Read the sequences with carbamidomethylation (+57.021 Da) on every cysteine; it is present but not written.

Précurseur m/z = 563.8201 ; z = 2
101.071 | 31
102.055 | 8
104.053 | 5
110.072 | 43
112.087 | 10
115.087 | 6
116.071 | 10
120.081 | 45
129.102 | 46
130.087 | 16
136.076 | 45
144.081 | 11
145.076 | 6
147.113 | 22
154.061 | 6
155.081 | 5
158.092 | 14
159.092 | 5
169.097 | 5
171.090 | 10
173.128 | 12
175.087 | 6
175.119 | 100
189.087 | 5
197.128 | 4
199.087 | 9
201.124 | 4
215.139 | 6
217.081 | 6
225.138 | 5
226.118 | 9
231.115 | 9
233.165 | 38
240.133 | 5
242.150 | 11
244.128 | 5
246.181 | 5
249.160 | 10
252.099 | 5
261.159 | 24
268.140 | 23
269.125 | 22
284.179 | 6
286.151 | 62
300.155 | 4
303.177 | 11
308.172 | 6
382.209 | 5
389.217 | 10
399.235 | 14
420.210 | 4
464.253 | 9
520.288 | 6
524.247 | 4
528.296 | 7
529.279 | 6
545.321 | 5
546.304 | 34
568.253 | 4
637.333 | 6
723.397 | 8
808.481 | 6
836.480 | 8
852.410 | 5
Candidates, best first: {"SLHDAIMIVK": "highly likely"}
Mods: none | Monoisotopic mass: 1125.6216 Da | Mass error: +3.6 ppm | Intensity explained: 18% | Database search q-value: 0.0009 | Species: Neurospora crassa | Observed mass: 1125.626 Da | Residues whose order the peaks leave open: S1-L2, H3-A5, M7-I8
Labelled peaks: 104.053 [Imm-M], 110.072 [Imm-H], 129.102 [y1-H2O], 130.087 [y1-NH3], 147.113 [y1], 173.128 [a2], 201.124 [b2], 246.181 [y2], 524.247 [b5], 637.333 [b6]

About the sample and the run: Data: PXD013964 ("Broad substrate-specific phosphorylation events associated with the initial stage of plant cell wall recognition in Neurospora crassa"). The specimen is from Neurospora crassa. The sample: strain: FGSC 2489; genotype: wild type; medium: Vogel's salts, pre-grown on 2% sucrose; treatment: glucomannodextrins; dose: 2 mM; time: 2 minute. For digestion, trypsin was used. Measurements were performed with Q Exactive as the instrument.